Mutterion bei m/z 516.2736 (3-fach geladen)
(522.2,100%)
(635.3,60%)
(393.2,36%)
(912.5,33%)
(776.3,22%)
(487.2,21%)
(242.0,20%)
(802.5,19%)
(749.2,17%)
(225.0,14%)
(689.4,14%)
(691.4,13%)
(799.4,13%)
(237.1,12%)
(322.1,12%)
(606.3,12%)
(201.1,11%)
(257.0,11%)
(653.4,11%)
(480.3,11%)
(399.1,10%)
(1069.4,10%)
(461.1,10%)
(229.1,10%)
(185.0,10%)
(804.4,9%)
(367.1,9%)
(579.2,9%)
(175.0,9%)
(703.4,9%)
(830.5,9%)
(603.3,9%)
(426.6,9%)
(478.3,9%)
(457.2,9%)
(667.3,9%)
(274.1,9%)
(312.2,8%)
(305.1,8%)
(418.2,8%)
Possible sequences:
- LQVHQE[Methyl]YLEAFR - probable, 90%
PTMs: methylation on E6
Molecular formula: C71H107N19O20
Calculated mass: 1545.7940 Da
Bonds covered: 9 of 11
Assigned peaks: 522.2 [y4] | 635.3 [y5] | 393.2 [y3] | 912.5 [b7] | 242.0 [b2] | 749.2 [b6] | 225.0 [b2-NH3] | 322.1 [y2] | 606.3 [b5] | 653.4 [y10 2+] | 1069.4 [y8] | 175.0 [y1] | 478.3 [b4] | 457.2 [b7 2+] | 305.1 [y2-NH3]

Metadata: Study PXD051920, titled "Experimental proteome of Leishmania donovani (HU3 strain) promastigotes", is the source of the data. Organism(s): Leishmania donovani. Mid-log promastigotes lysed in SDS/urea buffer; S-Trap trypsin digestion or short-run SDS-PAGE in-gel digestion with trypsin or chymotrypsin; C18 desalting; nanoLC (180 min gradient, C18) on LTQ-Orbitrap Velos Pro, top-20 DDA with dynamic exclusion. Sample conditions: strain: HU3; material: promastigote cells; time: mid-logarithmic growth phase; medium: RPMI with 10% fetal bovine serum and hemin. Proteins were digested with trypsin. Instrument used: LTQ Orbitrap Velos. Fragments were measured at unit resolution, so match them within 0.5 m/z.